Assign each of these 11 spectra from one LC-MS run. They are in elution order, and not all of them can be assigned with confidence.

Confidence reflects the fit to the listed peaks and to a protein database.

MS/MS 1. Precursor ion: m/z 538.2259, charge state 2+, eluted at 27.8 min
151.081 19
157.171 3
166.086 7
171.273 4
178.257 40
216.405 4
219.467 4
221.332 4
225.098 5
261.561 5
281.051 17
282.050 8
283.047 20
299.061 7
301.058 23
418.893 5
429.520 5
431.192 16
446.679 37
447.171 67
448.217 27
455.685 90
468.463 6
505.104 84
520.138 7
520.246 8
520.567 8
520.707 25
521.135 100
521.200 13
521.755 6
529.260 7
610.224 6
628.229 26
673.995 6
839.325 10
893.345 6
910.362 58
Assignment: SHSDNSPNAF 80%
Fragment matches:
ion	m/z
y1	166.086
b2	225.098
y4-NH3	431.192
b9-H2O^2	446.679
b9-NH3^2	447.171
y4	448.217
b9^2	455.685
b6-H2O	610.224
b6	628.229
b8	839.325
b9	910.362

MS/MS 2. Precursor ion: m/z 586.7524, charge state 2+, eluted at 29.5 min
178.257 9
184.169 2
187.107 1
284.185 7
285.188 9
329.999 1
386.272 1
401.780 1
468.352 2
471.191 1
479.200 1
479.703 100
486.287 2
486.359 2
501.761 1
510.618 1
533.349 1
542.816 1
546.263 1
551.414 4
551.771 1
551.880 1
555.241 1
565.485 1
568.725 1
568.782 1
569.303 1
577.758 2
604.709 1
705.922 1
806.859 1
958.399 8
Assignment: DVPENNQHGY 60%
Fragment matches:
ion	m/z
a2	187.107
y8-NH3^2	471.191
y8^2	479.703
b5	555.241
y8	958.399

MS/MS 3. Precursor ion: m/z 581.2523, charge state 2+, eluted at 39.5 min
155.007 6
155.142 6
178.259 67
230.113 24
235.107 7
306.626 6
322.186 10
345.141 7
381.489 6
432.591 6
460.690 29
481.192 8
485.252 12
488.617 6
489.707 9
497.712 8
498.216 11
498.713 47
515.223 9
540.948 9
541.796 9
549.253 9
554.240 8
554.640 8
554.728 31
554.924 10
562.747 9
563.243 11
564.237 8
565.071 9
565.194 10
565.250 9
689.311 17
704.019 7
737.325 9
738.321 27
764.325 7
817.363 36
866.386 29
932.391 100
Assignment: TQDQGM(ox)YRF 95%
Fragment matches:
ion	m/z
b2	230.113
y2	322.186
b3	345.141
y3	485.252
b8-H2O^2	489.707
b8^2	498.713
precursor-CH4SO^2	549.253
y5	689.311
y6	817.363
y7	932.391

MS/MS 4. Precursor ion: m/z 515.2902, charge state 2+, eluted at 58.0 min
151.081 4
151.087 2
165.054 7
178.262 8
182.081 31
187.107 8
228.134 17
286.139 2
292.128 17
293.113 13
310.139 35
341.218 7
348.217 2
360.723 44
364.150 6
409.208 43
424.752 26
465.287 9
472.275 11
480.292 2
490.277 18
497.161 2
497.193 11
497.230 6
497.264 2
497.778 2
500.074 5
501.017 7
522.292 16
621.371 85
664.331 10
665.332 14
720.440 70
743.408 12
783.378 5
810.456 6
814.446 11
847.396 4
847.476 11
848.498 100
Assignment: HTVGLIVQY 90%
Fragment matches:
ion	m/z
y1	182.081
VQ internal	228.134
y2-H2O	292.128
y2-NH3	293.113
y2	310.139
IVQ internal	341.218
b7^2	360.723
y3	409.208
b8^2	424.752
b5-H2O	490.277
y4	522.292
b6	621.371
b7	720.440
b8	848.498

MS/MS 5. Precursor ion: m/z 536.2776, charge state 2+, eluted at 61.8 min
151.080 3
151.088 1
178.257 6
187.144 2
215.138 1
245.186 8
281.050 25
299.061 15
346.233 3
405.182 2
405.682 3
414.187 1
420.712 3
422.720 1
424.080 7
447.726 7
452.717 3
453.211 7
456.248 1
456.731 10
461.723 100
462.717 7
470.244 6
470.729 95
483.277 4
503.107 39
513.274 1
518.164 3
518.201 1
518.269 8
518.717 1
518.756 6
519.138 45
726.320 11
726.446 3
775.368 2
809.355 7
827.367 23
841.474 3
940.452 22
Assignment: THEPNFTII 70%
Fragment matches:
ion	m/z
TI-CO internal	187.144
TI internal	215.138
y2	245.186
y3	346.233
b7-H2O^2	405.182
b7^2	414.187
b8-H2O^2	461.723
b8^2	470.729
b6	726.320
b7-H2O	809.355
b7	827.367
b8	940.452

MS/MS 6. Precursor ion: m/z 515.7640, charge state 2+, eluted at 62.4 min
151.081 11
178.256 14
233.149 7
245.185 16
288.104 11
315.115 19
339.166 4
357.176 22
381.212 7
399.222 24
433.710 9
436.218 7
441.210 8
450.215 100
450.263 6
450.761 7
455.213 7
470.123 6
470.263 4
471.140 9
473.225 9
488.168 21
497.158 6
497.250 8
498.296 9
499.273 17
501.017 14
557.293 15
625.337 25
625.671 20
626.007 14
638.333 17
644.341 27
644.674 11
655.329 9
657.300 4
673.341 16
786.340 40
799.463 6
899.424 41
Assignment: GHYEVAELL 60%
Fragment matches:
ion	m/z
y2	245.185
b8-H2O^2	441.210
b8^2	450.215
b6	657.300
b7	786.340
b8	899.424

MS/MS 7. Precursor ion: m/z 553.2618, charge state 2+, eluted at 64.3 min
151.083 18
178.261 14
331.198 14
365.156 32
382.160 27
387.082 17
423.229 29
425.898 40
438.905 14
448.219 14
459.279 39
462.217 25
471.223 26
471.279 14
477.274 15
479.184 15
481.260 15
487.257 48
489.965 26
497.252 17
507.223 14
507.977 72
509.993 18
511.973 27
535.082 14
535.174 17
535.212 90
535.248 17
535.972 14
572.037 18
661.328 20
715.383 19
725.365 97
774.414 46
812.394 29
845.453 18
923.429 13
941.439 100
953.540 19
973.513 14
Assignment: no confident match
Seems to contain ions of: REFEVIAQI, 2+, precursor 552.81. Ions: y3 331.198, b5 661.328, b6 774.414, b7 845.453, b8 973.513

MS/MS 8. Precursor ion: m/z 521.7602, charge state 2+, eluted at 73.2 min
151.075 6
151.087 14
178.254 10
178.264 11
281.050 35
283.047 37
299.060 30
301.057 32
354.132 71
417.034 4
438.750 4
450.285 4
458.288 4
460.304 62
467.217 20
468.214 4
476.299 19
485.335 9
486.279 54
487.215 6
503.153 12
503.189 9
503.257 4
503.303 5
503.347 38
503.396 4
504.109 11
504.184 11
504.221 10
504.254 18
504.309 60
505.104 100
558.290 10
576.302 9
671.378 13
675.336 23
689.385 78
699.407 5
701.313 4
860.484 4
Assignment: EVLSFISTM(ox) 65%; alternatively LDSFLITSM(ox) 5%
More than one peptide fits the precursor and some of the fragments.
Fragment matches for the leading candidate:
ion	m/z
y3	354.132
y4	467.217
b5-H2O	558.290
b5	576.302
b6-H2O	671.378
b6	689.385
y6	701.313

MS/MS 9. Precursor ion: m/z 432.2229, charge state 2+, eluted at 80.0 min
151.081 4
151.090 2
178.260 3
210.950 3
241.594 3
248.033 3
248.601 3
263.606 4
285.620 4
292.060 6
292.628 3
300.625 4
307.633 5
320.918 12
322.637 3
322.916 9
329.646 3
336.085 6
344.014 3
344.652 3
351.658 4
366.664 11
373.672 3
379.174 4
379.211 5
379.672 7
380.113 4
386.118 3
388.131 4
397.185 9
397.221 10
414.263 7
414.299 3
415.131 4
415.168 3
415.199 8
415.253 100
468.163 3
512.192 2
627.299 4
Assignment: no peptide assigned

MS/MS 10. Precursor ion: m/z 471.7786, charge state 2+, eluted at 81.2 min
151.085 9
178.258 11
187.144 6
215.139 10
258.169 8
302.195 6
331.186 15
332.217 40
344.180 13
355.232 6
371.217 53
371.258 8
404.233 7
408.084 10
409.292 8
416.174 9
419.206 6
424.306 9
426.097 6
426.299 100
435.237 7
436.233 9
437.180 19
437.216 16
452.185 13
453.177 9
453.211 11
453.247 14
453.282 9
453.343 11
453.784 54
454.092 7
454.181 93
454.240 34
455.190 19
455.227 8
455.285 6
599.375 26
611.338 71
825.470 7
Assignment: TEIPGITLV 50%
Fragment matches:
ion	m/z
y3	332.217
b3	344.180
y6	599.375
b6	611.338
b8	825.470

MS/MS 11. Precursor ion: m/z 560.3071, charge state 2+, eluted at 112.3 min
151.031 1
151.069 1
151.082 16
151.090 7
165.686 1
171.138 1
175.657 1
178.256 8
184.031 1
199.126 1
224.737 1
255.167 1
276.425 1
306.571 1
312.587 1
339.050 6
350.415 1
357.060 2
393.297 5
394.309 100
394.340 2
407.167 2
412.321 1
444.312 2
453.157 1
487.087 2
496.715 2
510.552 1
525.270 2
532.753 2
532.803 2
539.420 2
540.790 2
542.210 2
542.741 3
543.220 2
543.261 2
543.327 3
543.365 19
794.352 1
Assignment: not identified

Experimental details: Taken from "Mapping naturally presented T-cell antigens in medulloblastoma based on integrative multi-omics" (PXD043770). The sample is from Homo sapiens. Tissue lysed in CHAPS buffer; HLA-I (W6/32) and HLA-II (Tü39/L243) immunoaffinity purification, TFA elution, ultrafiltration; some ZipTip C18 desalted, others direct injection; label-free DDA on Orbitrap Fusion Lumos. Sample details: material: brain tumor tissue; clinical group: medulloblastoma; extract: HLA class I immunoprecipitation (W6/32). Proteolytic digestion was not part of the sample preparation. Spectra were recorded on Orbitrap Fusion Lumos using CID fragmentation.